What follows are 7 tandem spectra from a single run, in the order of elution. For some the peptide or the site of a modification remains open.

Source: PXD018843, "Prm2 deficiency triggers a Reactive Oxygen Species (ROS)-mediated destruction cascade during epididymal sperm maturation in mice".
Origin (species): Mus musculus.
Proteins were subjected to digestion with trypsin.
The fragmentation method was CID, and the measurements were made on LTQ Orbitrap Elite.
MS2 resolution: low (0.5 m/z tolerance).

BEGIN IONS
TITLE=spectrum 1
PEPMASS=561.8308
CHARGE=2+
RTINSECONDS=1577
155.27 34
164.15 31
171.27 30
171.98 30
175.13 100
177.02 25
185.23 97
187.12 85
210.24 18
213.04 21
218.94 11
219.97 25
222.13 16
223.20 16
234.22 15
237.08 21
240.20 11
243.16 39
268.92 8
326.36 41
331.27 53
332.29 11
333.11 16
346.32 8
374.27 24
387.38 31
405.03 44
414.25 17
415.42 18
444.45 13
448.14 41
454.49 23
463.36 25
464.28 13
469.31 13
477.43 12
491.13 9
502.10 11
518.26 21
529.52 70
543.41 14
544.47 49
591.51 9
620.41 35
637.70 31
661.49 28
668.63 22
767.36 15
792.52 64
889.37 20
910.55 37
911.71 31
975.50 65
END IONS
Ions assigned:
234.22	y2+ +SK
331.27	y3+ +P
668.63	y6+ +TVH
910.55	y8+ +LE
213.04	b2+ +VL
326.36	b3+ +L
792.52	b7+
889.37	b8+ +P
185.23	a2+
Top hit: VLLETVHPSK
How sure: fairly confident
Lower-ranked matches: none found
Formula: C51H87N13O15
Calculated mass: 1121.6445 Da
Backbone bonds with an ion: 5 of 9
Protein match: Speriolin (Spatc1, Q148B6)
Species: Mus musculus

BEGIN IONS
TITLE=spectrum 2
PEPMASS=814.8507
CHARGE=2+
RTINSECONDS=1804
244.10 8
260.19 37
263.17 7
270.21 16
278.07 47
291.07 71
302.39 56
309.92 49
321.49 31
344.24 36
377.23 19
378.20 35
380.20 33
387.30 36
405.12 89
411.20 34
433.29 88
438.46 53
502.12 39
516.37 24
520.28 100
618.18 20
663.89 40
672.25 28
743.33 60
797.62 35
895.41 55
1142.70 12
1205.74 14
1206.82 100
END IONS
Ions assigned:
797.62	y6+
1206.82	y11+
260.19	b3+ +GDS
520.28	b5+ or y4+
Top hit: GDSYPGPGTYNPEM[Oxidation]K
How sure: fairly confident
Lower-ranked matches: none found
Formula: C70H101N17O26S
Calculated mass: 1627.6824 Da
Backbone bonds with an ion: 3 of 14
Protein match: Ciliary microtubule-associated protein 3 (Cimap3, Q9D9W1)
Species: Mus musculus

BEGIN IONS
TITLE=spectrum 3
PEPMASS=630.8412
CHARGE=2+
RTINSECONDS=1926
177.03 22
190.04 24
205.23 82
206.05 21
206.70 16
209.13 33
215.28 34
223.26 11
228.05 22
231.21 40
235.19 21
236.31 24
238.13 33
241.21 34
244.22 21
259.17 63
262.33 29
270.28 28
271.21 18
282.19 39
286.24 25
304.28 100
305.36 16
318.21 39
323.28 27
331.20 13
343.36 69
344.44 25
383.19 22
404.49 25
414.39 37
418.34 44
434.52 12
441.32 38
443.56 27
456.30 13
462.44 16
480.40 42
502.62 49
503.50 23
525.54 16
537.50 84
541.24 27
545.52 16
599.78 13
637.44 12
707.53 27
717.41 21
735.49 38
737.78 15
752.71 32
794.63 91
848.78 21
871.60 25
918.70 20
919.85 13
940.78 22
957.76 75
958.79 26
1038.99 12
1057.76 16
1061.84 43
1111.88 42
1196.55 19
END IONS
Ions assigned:
343.36	y3+ +PVK
480.40	y4+ +H
537.50	y5+ +G
794.63	y8+ +GTV
957.76	y9+ +Y
205.23	b2+ +GF
304.28	b3+ +V
918.70	b9+
462.44	y4-H2O+
286.24	b3-H2O+
919.85	b9+ iso1
958.79	y9+ iso1
Top hit: GFVYGTVGHPVK
How sure: confident
Lower-ranked matches: none found
Formula: C60H89N15O15
Calculated mass: 1259.6663 Da
Backbone bonds with an ion: 6 of 11
Protein match: Zona pellucida-binding protein 2 (Zpbp2, Q6X786)
Species: Mus musculus

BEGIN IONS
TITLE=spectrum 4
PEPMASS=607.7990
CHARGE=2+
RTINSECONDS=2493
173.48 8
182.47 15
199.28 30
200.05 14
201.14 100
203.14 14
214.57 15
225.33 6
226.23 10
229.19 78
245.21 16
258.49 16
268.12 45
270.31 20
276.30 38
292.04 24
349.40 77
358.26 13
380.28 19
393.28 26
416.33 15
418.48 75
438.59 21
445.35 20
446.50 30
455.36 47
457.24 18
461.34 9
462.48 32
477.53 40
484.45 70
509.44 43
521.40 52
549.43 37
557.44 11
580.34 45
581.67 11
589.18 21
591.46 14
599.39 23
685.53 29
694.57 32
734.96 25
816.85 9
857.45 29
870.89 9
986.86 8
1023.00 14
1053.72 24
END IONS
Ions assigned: no assignments
Top hit: unassigned

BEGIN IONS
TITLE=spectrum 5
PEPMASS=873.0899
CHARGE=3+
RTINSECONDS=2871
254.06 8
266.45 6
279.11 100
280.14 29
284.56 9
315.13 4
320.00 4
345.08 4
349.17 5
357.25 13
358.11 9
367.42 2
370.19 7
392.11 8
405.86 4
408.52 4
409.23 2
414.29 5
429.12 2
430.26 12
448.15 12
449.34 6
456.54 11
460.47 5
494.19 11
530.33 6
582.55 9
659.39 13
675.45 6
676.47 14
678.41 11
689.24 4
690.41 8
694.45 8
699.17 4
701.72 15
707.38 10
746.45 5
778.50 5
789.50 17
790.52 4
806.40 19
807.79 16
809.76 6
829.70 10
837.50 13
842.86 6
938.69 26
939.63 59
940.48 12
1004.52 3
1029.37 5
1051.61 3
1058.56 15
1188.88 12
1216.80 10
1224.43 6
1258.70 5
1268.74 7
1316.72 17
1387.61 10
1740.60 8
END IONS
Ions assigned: no assignments
Top hit: unknown

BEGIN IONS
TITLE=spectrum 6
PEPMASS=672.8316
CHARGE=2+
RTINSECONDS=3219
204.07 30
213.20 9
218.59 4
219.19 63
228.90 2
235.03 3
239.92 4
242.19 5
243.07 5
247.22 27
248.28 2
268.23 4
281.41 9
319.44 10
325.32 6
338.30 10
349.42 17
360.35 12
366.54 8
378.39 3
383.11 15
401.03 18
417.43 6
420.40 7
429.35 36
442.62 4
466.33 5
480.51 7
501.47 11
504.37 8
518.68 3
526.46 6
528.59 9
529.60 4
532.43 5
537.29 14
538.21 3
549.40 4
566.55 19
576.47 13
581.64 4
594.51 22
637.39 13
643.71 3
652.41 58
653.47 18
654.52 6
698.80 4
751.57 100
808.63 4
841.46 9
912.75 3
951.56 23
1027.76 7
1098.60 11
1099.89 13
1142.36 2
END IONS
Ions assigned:
204.07	y2+ +GK
466.33	y4+ +DF
652.41	y6+ +EG
751.57	y7+ +V
808.63	y8+ +G
537.29	b5+
594.51	b6+ +G
268.23	b3-H2O+
383.11	b4-NH3+
576.47	b6-H2O+
538.21	b5+ iso1
653.47	y6+ iso1
Top hit: VSVNHGVEGDFGK
How sure: leaning
Lower-ranked matches: none found

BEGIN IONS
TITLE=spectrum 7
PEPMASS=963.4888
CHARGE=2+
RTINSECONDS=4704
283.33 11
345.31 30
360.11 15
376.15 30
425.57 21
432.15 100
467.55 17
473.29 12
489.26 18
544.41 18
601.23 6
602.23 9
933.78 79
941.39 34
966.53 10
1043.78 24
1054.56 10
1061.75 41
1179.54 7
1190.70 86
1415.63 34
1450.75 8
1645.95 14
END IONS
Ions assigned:
345.31	y3+ +VAR
432.15	y4+ +S
933.78	y9+
467.55	y9++
1061.75	y10+ +Q
1190.70	y11+ +E
1450.75	y13+ +FL
1179.54	b10+
1043.78	y10-H2O+
Top hit: TM[Oxidation]VQFLEQGETTLSVAR
How sure: fairly confident
Lower-ranked matches: none found
Formula: C82H136N22O29S
Calculated mass: 1924.9564 Da
Backbone bonds with an ion: 7 of 16
Protein match: Oxaloacetate tautomerase Fahd2a, mitochondrial (Fahd2a, Q3TC72)
Species: Mus musculus